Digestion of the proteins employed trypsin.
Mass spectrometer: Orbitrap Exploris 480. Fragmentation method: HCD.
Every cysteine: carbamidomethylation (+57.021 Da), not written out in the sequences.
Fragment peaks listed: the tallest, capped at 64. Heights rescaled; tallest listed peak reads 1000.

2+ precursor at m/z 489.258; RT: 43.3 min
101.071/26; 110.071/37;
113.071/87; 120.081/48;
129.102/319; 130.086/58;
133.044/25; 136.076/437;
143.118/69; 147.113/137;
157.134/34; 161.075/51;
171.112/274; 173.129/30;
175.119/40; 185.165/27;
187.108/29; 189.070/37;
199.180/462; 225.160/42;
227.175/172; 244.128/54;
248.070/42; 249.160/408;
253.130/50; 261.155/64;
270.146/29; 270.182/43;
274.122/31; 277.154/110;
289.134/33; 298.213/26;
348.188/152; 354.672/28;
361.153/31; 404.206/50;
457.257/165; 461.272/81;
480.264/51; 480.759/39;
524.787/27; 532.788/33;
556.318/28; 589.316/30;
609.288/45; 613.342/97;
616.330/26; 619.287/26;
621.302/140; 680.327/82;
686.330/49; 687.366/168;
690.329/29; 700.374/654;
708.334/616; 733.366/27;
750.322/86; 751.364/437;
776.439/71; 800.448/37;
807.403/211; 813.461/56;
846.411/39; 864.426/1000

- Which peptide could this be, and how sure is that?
  IGVSCISNK (confidence 0.99)

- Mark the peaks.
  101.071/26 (unassigned); 110.071/37 (unassigned);
113.071/87 (unassigned); 120.081/48 (unassigned);
129.102/319 (y1-H2O); 130.086/58 (y1-NH3);
133.044/25 (immonium C(cam)); 136.076/437 (unassigned);
143.118/69 (a2); 147.113/137 (y1);
157.134/34 (unassigned); 161.075/51 (unassigned);
171.112/274 (b2); 173.129/30 (unassigned);
175.119/40 (unassigned); 185.165/27 (unassigned);
187.108/29 (unassigned); 189.070/37 (unassigned);
199.180/462 (unassigned); 225.160/42 (unassigned);
227.175/172 (unassigned); 244.128/54 (y2-NH3);
248.070/42 (unassigned); 249.160/408 (unassigned);
253.130/50 (unassigned); 261.155/64 (y2);
270.146/29 (unassigned); 270.182/43 (b3);
274.122/31 (unassigned); 277.154/110 (unassigned);
289.134/33 (unassigned); 298.213/26 (unassigned);
348.188/152 (y3); 354.672/28 (y6++);
361.153/31 (int SCI); 404.206/50 (y7++);
457.257/165 (unassigned); 461.272/81 (y4);
480.264/51 (unassigned); 480.759/39 (unassigned);
524.787/27 (unassigned); 532.788/33 (unassigned);
556.318/28 (unassigned); 589.316/30 (unassigned);
609.288/45 (unassigned); 613.342/97 (unassigned);
616.330/26 (unassigned); 619.287/26 (unassigned);
621.302/140 (y5); 680.327/82 (unassigned);
686.330/49 (unassigned); 687.366/168 (unassigned);
690.329/29 (y6-H2O); 700.374/654 (unassigned);
708.334/616 (y6); 733.366/27 (unassigned);
750.322/86 (unassigned); 751.364/437 (unassigned);
776.439/71 (unassigned); 800.448/37 (unassigned);
807.403/211 (y7); 813.461/56 (unassigned);
846.411/39 (y8-H2O); 864.426/1000 (y8)
Probably co-isolated: ILAASM(+15.99)VEK, 2+, precursor 489.27. Ions: b2 at 227.175, b3 at 298.213, y5 at 609.288, y6 at 680.327, y7 at 751.364